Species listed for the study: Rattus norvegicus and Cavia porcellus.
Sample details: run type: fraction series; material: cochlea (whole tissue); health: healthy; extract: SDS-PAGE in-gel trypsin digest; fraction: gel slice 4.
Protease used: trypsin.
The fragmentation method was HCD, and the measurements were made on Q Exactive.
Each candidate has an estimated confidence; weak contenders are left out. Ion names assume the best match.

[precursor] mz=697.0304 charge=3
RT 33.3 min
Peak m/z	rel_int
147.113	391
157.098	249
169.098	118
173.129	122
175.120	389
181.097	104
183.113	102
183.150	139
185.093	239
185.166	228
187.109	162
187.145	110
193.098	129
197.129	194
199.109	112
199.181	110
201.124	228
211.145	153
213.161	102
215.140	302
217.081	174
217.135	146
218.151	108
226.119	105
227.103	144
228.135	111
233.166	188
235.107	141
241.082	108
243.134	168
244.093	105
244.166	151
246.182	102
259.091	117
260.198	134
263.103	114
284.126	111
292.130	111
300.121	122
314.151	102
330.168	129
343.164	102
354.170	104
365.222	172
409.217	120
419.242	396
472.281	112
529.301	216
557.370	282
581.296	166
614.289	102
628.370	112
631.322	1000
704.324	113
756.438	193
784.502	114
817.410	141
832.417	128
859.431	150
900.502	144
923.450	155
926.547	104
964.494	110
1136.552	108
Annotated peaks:
147.113 y1
218.151 y2
365.222 y3
183.113 y3²⁺
581.296 y5
923.450 y8
185.093 b2
201.124 y2-NH3
314.151 b3-H2O
157.098 a2
Top hit: SPFEEHVKLVNEVTDFAK (90%)
PTMs: none
Theoretical neutral mass: 2088.0528 Da
Precursor error: +7.9 ppm
Explained intensity: 18%
Taxon: Cavia porcellus
Precursor neutral mass: 2088.069 Da
Order not shown by the fragments: S1-P2, F3-V10, N11-V13, T14-D15